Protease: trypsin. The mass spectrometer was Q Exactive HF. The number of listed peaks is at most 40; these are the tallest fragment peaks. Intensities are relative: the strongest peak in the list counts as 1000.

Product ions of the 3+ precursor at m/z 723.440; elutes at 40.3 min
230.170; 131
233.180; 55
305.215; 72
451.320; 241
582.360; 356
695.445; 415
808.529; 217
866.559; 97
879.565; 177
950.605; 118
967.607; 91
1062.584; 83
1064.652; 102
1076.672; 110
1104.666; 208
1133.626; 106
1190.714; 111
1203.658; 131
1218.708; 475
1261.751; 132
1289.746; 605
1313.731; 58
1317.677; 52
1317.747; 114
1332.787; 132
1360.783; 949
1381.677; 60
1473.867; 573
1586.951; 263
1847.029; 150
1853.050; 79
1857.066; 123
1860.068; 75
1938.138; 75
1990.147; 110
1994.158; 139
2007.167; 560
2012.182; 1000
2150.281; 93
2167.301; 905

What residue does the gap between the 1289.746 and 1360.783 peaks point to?
The difference is 71.037, which corresponds to alanine (A), residue mass 71.037.

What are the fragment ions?
451.32 -> y1+ | 582.36 -> y2+ | 695.45 -> y3+ | 808.53 -> y4+ | 879.57 -> y5+ | 950.61 -> y6+ | 1064.65 -> y7+ | 866.56 -> b2+ | 967.61 -> b3+ | 1104.67 -> b4+ | 1218.71 -> b5+ | 1289.75 -> b6+ | 1360.78 -> b7+ | 1473.87 -> b8+ | 1586.95 -> b9+ | 1076.67 -> a4+ | 1190.71 -> a5+ | 1261.75 -> a6+ | 1332.79 -> a7+ | 305.22 -> tag ion

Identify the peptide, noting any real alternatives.
(+304.21)-K(+304.21)ETHNAAIIMK(+304.21)
Chance of being right: 0.99
Lower-ranked matches: -

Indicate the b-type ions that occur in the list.
b2, b3, b4, b5, b6, b7, b8 and b9.

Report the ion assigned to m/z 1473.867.
m/z 1473.867 represents b8+, namely the first 8 residues (KETHNAAI), charge 1+.

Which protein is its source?
Glia maturation factor beta (Gmfb, Q63228), residues 25 to 35.

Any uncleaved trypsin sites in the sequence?
Number missed: 1, directly after K1.